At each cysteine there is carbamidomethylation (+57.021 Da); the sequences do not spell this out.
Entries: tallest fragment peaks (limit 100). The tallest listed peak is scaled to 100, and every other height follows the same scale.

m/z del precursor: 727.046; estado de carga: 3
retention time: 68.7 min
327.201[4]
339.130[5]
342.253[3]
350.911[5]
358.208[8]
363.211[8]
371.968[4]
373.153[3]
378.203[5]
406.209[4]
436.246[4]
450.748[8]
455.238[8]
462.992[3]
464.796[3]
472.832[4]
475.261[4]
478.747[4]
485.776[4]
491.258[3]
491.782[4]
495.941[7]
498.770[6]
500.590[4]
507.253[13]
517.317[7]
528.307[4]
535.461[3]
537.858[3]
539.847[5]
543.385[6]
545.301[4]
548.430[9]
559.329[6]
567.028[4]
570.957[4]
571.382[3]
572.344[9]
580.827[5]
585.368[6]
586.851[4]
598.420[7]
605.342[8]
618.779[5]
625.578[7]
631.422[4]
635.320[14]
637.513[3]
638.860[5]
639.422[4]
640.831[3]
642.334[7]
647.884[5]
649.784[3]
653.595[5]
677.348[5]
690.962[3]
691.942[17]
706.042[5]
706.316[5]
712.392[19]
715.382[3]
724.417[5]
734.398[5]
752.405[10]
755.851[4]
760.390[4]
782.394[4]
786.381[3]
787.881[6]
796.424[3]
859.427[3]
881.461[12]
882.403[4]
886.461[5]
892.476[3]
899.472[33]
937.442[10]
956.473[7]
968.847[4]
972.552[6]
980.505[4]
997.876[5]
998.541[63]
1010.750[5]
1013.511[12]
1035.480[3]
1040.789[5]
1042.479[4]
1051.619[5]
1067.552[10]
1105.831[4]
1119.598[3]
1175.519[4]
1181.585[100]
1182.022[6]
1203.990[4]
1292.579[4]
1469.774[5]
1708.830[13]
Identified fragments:
358.208  y3 +PNK
528.307  y5 +GL
712.392  y7 +PS
859.427  y8 +M(ox)
956.473  y9 +P
478.747  y9++
1013.511  y10 +G
507.253  y10++
1181.585  y12 +PA
640.831  y13++ +V
455.238  b4
752.405  b7 +PTV
899.472  b8 +F
998.541  b9 +V
1708.830  b17
892.476  y9-CH4SO
635.320  b6-H2O
734.398  b7-H2O
881.461  b8-H2O
373.153  internal-AGPM(ox)
Top hit: FGHLPTVFVPAGPM(ox)PSGLPNK
ID confidence: confident, 99%
Elemental formula: C102H155N25O26S; Monoisotopic mass: 2178.1296 Da; Residues the ladder does not order: F1-L4, P5-V7, P10-A11, P15-S16, P19-K21

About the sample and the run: Proteins were digested with trypsin. The measurements were made on timsTOF Pro.